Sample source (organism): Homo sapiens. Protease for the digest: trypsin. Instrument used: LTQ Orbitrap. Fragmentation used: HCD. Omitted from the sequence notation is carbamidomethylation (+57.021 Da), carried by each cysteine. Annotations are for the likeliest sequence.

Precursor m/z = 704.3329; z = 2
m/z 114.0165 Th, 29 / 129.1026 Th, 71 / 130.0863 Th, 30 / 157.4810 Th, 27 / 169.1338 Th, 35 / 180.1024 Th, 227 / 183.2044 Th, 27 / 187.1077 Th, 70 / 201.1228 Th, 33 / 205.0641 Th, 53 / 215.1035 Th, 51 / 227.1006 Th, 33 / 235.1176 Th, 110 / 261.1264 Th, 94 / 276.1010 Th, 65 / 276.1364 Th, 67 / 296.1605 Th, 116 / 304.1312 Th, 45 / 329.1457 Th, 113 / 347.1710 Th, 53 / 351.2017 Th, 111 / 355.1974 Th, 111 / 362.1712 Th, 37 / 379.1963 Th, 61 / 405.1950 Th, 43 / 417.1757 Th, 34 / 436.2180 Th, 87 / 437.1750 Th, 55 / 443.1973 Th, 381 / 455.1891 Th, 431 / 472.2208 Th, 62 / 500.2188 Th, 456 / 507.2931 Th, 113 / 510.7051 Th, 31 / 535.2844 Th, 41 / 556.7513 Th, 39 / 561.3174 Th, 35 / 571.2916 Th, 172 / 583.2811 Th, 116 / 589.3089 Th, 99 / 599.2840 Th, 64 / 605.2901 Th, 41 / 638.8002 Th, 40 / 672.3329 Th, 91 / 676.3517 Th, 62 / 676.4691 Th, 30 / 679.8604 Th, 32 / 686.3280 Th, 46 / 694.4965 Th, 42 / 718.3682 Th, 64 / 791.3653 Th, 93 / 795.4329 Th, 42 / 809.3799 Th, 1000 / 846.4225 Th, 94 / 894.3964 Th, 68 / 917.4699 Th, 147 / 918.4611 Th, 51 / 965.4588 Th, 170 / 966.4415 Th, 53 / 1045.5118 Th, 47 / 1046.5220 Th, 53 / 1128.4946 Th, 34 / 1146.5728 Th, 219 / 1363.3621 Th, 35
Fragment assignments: y7 809.38, b5 500.22, y4 455.19, b4 443.20, a6 571.29, y9 965.46, b3 296.16, y5 583.28, int PEK 355.20, int PH 235.12, int PEKPH 589.31, y7-H2O 791.37, precursor-CH4SO 2+ 672.33, b5-CH4SO 436.22, int AM(ox)G 276.10, b6 599.28, a5 472.22, b4-CH4SO 379.20, y4-H2O 437.18, int M(ox)G 205.06, int M(ox)GV 304.13, y7 2+ 405.20, b6-CH4SO 535.28, y10 2+ 556.75, int PE 227.10
Top hit: (pyro)-QLAM(ox)GVPEKPHSD
How sure: near certain
Modified residues: cyclisation to pyroglutamate on the N-terminus and oxidation on M4 | Molecular formula: C60H94N16O21S | Calculated monoisotopic mass: 1406.6500 Da | Error: +0.9 ppm | Share of listed intensity explained: 62% | Bond coverage: 6 of 12 | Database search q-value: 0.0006